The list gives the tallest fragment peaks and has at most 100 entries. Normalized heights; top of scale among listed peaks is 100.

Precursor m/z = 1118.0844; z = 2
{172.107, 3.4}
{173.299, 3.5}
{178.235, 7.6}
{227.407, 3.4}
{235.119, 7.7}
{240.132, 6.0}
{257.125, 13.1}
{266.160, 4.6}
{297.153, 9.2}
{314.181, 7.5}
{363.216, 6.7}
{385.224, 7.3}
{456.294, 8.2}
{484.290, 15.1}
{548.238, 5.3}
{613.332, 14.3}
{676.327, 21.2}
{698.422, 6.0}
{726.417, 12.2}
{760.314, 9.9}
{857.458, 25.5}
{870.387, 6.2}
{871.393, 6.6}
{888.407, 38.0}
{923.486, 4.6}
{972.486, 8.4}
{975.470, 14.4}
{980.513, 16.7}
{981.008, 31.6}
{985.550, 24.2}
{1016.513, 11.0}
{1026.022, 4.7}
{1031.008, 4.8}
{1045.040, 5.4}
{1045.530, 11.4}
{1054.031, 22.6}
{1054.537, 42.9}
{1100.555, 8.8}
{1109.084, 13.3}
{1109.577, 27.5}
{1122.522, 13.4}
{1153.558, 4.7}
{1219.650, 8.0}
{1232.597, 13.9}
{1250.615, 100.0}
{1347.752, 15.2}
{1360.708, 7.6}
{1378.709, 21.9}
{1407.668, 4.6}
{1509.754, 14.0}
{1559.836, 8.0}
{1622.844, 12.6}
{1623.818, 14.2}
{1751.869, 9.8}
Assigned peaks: y5 (676.33), y7 (888.41), y8 (1016.51), y9 (1153.56), y10 (1250.62), y11 (1378.71), y12 (1509.75), y13 (1622.84), y14 (1751.87), y18++ (1054.03), b3 (314.18), b4 (385.22), b5 (484.29), b6 (613.33), b7 (726.42), b8 (857.46), b9 (985.55), b11 (1219.65), b12 (1347.75), b14 (1559.84), b17++ (980.51), b18++ (1045.04), y7-H2O (870.39), y7-NH3 (871.39), y10-H2O (1232.60), y11-H2O (1360.71), y18-NH3++ (1045.53), b3-NH3 (297.15), a5 (456.29), a7 (698.42), p-H2O++ (1109.08), p-NH3++ (1109.58), int(PH) (235.12), int(GQA) (257.13), int(HK) (266.16), int(KPH) (363.22), b17++ M+1 (981.01), y18++ M+1 (1054.54)
Likeliest peptide: KGQAVELMKPHKPDREDEK
Probability: 0.99
Modified residues: none | Calculated monoisotopic mass: 2234.1478 Da | Precursor error: +2.9 ppm | Intensity explained: 84% | Backbone bonds with an ion: 14 of 18 | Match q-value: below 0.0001 | Source protein: Protein phosphatase 1E (Ppm1e, Q80TL0) | Measured neutral mass: 2234.154 Da | Order taken from the database: G2-Q3, P13-D14, R15-D17

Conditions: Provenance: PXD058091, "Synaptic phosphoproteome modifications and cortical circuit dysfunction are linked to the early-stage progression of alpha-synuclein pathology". The biological source of the sample is Mus musculus. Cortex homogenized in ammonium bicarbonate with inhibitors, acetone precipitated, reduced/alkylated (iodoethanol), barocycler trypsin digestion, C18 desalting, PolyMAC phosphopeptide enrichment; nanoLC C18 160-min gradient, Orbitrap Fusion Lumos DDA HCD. Recorded for this sample: strain: C57; material: sensorimotor cortex homogenate; treatment: alpha-synuclein preformed fibrils; time: 3 months post-injection; extract: phosphopeptide enrichment (PolyMAC). Peptides were produced with trypsin as the protease. Fragmentation was carried out by HCD, with Orbitrap Fusion Lumos as the instrument.